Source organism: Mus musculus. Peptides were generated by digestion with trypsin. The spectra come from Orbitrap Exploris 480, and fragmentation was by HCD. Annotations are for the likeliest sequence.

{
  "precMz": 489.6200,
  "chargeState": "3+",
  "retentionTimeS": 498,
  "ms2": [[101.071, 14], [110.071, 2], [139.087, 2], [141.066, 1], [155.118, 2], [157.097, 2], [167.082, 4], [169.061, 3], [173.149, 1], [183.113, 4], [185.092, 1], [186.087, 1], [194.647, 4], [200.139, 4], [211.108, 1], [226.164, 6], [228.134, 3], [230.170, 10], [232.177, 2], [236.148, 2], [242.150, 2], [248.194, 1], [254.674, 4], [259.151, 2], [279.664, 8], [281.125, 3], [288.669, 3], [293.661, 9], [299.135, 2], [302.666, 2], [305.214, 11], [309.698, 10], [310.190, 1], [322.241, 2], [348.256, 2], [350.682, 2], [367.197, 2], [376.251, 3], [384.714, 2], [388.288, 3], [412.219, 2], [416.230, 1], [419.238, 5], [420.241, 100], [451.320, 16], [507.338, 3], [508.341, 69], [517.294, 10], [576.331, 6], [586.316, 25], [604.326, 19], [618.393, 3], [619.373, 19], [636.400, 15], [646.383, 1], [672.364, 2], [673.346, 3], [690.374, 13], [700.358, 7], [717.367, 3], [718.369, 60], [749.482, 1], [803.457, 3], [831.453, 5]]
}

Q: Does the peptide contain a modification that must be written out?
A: Yes: a TMTpro tag on the N-terminus and a TMTpro tag on K8.

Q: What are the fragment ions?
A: y1 = 451.320, y1 2+ = 226.164, y2 = 508.341, y2 2+ = 254.674, y3 = 636.400, y4 = 749.482, b1 = 420.241, b2 = 517.294, b3 = 604.326, b4 = 718.369, b5 = 831.453, y3-H2O = 618.393, y3-NH3 = 619.373, y3-NH3 2+ = 310.190, b3-H2O = 586.316, b4-H2O = 700.358, a3 = 576.331, a4 = 690.374, a5 = 803.457, int PS-CO = 157.097, int PS-H2O = 167.082, int PS = 185.092, int QG = 186.087, int NL-CO = 200.139, int NL = 228.134, int LQ = 242.150, int PSN-H2O = 281.125, int PSN = 299.135, int PSNL = 412.219, immonium Q = 101.071, whole tag = 305.214

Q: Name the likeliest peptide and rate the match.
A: {"(tmtpro)-DPSNLQGK(tmtpro)": "99%"}

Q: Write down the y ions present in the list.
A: y1, y2, y3 and y4.